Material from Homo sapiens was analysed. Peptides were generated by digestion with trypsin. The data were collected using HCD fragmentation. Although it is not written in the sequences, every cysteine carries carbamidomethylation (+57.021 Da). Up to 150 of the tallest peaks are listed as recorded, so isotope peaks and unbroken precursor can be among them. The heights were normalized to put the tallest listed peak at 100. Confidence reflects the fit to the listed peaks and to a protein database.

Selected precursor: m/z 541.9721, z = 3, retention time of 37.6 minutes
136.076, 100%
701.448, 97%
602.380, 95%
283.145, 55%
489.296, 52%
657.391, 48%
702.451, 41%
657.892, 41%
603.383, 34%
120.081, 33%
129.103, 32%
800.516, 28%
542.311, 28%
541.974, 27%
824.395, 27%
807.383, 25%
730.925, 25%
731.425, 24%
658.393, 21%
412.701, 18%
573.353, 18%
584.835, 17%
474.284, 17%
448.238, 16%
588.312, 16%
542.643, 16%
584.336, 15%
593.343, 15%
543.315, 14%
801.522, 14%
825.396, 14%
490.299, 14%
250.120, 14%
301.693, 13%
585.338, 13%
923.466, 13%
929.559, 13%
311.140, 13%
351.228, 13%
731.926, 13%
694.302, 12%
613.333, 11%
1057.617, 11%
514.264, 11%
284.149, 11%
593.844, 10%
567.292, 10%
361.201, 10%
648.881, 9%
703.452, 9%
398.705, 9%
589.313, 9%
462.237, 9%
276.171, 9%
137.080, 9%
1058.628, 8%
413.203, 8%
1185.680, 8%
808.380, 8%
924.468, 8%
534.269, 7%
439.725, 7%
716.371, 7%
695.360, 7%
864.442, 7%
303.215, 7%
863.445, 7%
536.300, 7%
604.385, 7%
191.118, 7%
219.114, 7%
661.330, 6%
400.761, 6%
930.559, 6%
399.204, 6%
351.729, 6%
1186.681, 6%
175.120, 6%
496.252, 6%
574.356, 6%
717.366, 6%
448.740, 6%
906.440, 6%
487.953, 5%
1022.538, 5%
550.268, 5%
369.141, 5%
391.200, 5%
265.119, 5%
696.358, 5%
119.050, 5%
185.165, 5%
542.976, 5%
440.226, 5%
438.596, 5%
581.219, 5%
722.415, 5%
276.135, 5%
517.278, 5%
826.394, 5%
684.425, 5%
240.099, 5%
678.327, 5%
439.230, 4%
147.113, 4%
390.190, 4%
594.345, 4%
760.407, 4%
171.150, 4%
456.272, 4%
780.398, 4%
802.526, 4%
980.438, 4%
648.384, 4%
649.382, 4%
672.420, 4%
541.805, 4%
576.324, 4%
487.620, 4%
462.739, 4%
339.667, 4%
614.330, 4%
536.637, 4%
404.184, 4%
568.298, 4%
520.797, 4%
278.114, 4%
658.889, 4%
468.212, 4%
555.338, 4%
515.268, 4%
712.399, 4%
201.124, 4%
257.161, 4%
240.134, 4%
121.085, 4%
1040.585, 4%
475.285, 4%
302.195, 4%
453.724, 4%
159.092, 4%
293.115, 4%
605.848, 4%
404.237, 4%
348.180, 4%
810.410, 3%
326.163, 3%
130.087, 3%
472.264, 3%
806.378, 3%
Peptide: YFKQQEVVLWRK (0.99)
Formula: C78H118N20O18 | Mass error: +0.7 ppm | Matched intensity: 77% | Neutral mass: 1622.894 Da
Explained peaks:
120.081	imm(F)
121.085	imm(F) iso1
129.103	y1-18
130.087	y1-17
136.076	imm(Y)
137.080	imm(Y) iso1
147.113	y1
159.092	imm(W)
257.161	internal-KQ
276.171	internal-FK
283.145	a2
284.149	a2 iso1
301.693	y4^2+
302.195	y4^2+ iso1
303.215	y2
311.140	b2
339.667	b5-17^2+
348.180	b5^2+
351.228	y5^2+
351.729	y5^2+ iso1
400.761	y6^2+
404.184	b6-17^2+
412.701	b6^2+
413.203	b6^2+ iso1
438.596	y10^3+
453.724	b7-17^2+
456.272	internal-LWR
462.237	b7^2+
462.739	b7^2+ iso1
472.264	y3-17
487.620	y11^3+
487.953	y11^3+ iso1
489.296	y3
490.299	y3 iso1
514.264	internal-KQQE
515.268	internal-KQQE iso1
520.797	y8-17^2+
536.300	precursor-17^3+
536.637	precursor-17^3+ iso1
541.974	precursor^3+
542.311	precursor^3+ iso1
542.643	precursor^3+ iso2
542.976	precursor^3+ iso3
550.268	b4-17
555.338	internal-VLWR
567.292	b4
568.298	b4 iso1
584.336	y9-18^2+
584.835	y9-17^2+
585.338	y9-17^2+ iso1
593.343	y9^2+
593.844	y9^2+ iso1
594.345	y9^2+ iso2
602.380	y4
603.383	y4 iso1
604.385	y4 iso2
648.384	y10-18^2+
648.881	y10-17^2+
649.382	y10-17^2+ iso1
657.391	y10^2+
657.892	y10^2+ iso1
658.393	y10^2+ iso2
658.889	y10^2+ iso3
678.327	b5-17
684.425	y5-17
695.360	b5
696.358	b5 iso1
701.448	y5
702.451	y5 iso1
703.452	y5 iso2
722.415	y11-17^2+
730.925	y11^2+
731.425	y11^2+ iso1
731.926	y11^2+ iso2
800.516	y6
801.522	y6 iso1
802.526	y6 iso2
806.378	b6-18
824.395	b6
825.396	b6 iso1
826.394	b6 iso2
906.440	b7-17
923.466	b7
924.468	b7 iso1
929.559	y7
930.559	y7 iso1
1022.538	b8
1040.585	y8-17
1057.617	y8
1058.628	y8 iso1
1185.680	y9
1186.681	y9 iso1